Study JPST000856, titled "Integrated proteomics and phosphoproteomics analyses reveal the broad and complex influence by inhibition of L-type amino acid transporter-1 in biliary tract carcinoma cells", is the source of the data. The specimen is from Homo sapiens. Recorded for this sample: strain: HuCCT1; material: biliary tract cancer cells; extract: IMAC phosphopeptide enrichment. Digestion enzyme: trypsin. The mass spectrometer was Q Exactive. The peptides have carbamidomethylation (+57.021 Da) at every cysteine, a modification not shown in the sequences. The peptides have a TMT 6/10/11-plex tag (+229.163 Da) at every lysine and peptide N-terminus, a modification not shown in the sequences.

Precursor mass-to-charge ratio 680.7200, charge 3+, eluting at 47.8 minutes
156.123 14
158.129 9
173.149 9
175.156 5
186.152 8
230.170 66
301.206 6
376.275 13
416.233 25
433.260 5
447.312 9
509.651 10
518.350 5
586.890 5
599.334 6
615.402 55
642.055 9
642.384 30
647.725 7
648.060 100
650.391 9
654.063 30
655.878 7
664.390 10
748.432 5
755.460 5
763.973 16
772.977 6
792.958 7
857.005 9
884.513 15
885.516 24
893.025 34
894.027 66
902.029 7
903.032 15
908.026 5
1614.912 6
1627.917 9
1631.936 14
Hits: {"ADS(ph)RESLKPAAK": 0.80, "ADSRES(ph)LKPAAK": 0.15}
The site of the modification is ambiguous.
Species: Homo sapiens
Peaks accounted for for the leading candidate: 648.060 is parent-H3PO4^3+, 230.170 is tag ion, 615.402 is y4, 416.233 is b2, 763.973 is y10-H3PO4^2+, 376.275 is y1, 664.390 is b8-H3PO4^2+, 447.312 is y2, 301.206 is b1, 518.350 is y3, 748.432 is b10-H3PO4^2+, 586.890 is y7^2+